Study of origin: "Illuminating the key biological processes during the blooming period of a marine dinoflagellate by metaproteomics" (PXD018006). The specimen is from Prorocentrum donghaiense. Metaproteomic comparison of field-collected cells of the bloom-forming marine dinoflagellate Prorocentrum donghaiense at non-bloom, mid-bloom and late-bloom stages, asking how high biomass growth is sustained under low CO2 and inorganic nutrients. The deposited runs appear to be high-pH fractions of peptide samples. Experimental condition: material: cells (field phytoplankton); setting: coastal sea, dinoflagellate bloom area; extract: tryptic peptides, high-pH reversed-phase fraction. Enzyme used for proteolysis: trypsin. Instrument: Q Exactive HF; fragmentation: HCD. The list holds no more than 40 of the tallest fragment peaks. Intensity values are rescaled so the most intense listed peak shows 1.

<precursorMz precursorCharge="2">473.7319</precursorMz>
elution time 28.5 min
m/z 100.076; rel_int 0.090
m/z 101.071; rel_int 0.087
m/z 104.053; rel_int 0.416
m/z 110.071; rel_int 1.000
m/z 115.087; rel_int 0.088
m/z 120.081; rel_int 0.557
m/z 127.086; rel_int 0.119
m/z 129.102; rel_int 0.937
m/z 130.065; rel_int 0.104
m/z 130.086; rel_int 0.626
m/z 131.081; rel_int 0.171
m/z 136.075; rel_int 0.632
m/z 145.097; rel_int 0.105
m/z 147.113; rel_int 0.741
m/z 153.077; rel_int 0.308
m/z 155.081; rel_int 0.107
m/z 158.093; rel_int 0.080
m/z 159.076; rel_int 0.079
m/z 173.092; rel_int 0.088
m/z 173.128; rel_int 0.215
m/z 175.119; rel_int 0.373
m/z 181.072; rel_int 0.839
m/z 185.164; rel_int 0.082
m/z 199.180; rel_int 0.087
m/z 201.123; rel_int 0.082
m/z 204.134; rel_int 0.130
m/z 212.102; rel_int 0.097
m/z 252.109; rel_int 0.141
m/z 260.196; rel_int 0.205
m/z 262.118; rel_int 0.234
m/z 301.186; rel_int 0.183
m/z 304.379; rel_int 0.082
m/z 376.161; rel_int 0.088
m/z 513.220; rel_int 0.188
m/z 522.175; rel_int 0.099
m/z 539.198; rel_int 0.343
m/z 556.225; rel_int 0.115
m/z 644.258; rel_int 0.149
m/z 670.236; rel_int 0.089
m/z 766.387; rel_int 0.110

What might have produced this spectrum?
(+43.01)-HNFNMLK [90%]

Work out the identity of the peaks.
104.05 = imm M, 110.07 = imm H, 120.08 = imm F, 129.10 = y1-H2O, 130.09 = y1-NH3, 147.11 = y1, 153.08 = a1, 181.07 = b1, 260.20 = y2, 262.12 = int(NF), 376.16 = int(NFN), 539.20 = b4-NH3, 556.23 = b4, 670.24 = b5-NH3, 766.39 = y6

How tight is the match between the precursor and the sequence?
m/z (calc) = 473.7318; error = +0.2 ppm.